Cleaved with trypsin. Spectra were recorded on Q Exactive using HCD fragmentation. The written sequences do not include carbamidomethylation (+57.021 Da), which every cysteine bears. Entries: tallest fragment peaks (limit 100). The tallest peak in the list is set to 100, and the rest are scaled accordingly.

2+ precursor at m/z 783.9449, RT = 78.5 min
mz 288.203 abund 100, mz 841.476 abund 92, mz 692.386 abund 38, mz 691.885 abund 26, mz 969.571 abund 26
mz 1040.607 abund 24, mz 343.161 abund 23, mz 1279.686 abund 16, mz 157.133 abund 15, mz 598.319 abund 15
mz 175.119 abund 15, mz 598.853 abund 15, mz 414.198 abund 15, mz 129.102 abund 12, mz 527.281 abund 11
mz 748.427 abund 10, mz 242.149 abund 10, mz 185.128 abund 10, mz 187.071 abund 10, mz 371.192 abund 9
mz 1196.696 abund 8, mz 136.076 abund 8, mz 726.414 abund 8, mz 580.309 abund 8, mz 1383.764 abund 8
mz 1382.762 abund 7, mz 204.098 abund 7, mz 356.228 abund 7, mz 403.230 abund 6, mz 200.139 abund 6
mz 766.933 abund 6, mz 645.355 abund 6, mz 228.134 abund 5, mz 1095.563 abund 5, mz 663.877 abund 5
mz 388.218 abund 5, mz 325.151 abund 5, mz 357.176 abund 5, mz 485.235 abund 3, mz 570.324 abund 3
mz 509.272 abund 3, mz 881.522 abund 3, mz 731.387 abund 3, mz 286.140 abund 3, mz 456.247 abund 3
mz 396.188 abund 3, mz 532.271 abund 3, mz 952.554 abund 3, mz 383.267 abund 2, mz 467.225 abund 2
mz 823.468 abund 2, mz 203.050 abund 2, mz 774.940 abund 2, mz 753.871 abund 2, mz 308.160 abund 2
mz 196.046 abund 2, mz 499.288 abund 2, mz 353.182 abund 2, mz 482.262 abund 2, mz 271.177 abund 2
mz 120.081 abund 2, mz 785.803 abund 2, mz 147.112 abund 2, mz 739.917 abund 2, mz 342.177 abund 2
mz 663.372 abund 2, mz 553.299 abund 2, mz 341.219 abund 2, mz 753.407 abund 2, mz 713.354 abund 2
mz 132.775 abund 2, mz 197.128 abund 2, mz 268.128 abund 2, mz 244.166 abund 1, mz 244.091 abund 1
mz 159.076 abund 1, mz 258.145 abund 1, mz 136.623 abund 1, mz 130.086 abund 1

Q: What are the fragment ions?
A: 175.119 y1 +R, 288.203 y2 +L, 403.230 y3 +D, 532.271 y4 +E, 645.355 y5 +L, 841.476 y7 +PV, 969.571 y8 +K, 1040.607 y9 +A, 1196.696 y10 +K(fo), 598.853 y10++, 663.372 y11++ +E, 1382.762 y12 +G, 691.885 y12++, 748.427 y13++ +L, 185.128 b2 +AL, 242.149 b3 +G, 371.192 b4 +E, 527.281 b5 +K(fo), 598.319 b6 +A, 726.414 b7 +K, 823.468 b8 +P, 1279.686 b12, 271.177 y2-NH3, 739.917 y13-NH3++, 353.182 b4-H2O, 509.272 b5-H2O, 580.309 b6-H2O, 157.133 a2, 499.288 a5, 570.324 a6, 774.940 parent-H2O++, 159.076 internal GE-CO, 187.071 internal GE, 197.128 internal PV, 200.139 internal AK, 228.134 internal K(fo)A, 258.145 internal EK(fo)-CO, 268.128 internal EK(fo)-H2O, 286.140 internal EK(fo), 325.151 internal GEK(fo)-H2O, 343.161 internal GEK(fo), 356.228 internal K(fo)AK, 357.176 internal EK(fo)A, 414.198 internal GEK(fo)A, 456.247 internal LGEK(fo), 692.386 y12++ 13C, 1383.764 y12 13C

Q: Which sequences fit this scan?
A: ALGEK(fo)AKPVLEDLR
Confidence in the match: 0.90
Could also be: -

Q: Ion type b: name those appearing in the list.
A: b2, b3, b4, b5, b6, b7, b8 and b12.

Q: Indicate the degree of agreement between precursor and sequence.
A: Compared with the calculated m/z (783.9461), the error amounts to -1.6 ppm.

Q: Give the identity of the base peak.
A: m/z 288.203: y2, the last 2 residues (LR), charge 1+.